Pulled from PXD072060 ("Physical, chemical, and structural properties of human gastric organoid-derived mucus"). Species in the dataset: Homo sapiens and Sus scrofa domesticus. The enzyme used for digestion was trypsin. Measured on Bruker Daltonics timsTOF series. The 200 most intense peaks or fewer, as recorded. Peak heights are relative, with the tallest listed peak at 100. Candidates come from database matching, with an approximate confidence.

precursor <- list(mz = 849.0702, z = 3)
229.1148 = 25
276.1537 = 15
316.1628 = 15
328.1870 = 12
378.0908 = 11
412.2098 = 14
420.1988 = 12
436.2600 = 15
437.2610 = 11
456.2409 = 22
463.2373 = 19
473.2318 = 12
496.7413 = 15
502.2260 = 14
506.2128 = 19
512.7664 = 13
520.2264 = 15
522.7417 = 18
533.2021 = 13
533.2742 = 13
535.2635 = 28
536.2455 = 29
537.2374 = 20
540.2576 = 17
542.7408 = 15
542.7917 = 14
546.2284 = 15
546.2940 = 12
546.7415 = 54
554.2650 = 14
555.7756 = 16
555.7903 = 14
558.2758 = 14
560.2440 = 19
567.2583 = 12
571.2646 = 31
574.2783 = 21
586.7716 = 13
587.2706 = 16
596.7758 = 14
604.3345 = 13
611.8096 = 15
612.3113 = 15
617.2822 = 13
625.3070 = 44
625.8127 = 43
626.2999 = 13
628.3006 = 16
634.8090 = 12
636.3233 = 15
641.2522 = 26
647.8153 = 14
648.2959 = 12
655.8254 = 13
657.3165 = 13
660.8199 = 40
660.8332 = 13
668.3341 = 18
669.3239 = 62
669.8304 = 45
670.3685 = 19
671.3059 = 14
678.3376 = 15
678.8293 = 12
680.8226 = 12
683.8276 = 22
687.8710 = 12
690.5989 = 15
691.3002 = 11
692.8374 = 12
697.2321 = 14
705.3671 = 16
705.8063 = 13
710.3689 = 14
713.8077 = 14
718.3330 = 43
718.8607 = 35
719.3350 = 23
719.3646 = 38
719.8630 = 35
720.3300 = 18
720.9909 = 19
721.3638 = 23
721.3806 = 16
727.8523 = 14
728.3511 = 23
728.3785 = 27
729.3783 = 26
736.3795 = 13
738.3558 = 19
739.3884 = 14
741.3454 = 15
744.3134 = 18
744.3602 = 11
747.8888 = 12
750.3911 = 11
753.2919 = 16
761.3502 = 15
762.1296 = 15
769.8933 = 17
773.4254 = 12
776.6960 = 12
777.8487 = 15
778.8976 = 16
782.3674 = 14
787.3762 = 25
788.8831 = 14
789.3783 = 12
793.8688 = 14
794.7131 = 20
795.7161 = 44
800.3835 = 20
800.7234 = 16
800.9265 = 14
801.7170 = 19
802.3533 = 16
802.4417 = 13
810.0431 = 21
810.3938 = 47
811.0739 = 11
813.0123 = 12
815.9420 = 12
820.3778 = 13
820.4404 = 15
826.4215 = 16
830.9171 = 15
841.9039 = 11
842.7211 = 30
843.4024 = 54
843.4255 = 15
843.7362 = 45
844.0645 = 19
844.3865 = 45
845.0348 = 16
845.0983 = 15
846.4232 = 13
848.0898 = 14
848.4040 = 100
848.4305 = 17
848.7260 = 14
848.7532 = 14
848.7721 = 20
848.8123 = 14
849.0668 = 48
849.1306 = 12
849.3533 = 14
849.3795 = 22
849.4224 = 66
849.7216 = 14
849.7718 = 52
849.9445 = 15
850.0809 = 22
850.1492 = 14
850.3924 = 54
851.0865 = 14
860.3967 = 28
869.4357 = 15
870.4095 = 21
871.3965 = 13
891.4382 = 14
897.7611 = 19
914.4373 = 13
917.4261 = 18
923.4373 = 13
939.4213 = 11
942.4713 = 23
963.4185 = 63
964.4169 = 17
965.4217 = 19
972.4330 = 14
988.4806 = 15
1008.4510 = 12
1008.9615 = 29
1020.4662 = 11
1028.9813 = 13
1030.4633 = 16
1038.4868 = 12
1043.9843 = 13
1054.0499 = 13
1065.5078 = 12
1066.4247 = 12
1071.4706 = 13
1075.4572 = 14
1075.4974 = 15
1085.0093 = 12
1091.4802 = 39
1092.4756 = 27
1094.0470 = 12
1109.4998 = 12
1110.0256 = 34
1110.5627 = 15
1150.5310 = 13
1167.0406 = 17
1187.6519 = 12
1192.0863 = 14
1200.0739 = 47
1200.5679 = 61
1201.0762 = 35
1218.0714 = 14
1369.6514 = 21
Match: LDVYLSHNPAGTSVQNMFHWTQ
Match confidence: fairly high, 90%
PTMs: none
Chemical formula: C114H165N31O34S
Theoretical neutral mass: 2544.1856 Da
Intensity explained: 25%
Bond coverage: 10 of 21
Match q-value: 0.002
Protein: Gastric triacylglycerol lipase (LIPF, P07098)
Observed mass: 2544.189 Da
Peptide ends: one end was not made by the enzyme
Identified fragments:
* 963.4185 = y7+
* 669.3239 = b13-H2O++
* 1200.5679 = b21++ iso1
* 843.4024 = p-NH3+++
* 849.0668 = p+++
* 1200.0739 = b21++
* 669.8304 = b13-H2O++ iso1
* 843.7362 = p-NH3+++ iso1
* 718.3330 = y5+
* 1091.4802 = y8+
* 719.3646 = b14-NH3++
* 1201.0762 = b21++ iso2
* 718.8607 = b14-H2O++
* 719.8630 = b14-NH3++ iso1
* 571.2646 = y4+
* 1092.4756 = y8+ iso1
* 942.4713 = b8+
* 719.3350 = y5+ iso1
* 537.2374 = y8-H2O++
* 965.4217 = y7+ iso2
* 844.0645 = p-NH3+++ iso2
* 964.4169 = y7+ iso1
* 587.2706 = y9-NH3++
* 678.3376 = b13++
* 1110.5627 = b10+
* 555.7903 = b10++
* 793.8688 = y14-NH3++
* 626.2999 = b12-NH3++
* 1150.5310 = y20-NH3++
* 604.3345 = b5+
* 914.4373 = b17++
* 586.7716 = y9-H2O++
* 328.1870 = b3+
* 420.1988 = internal HNPA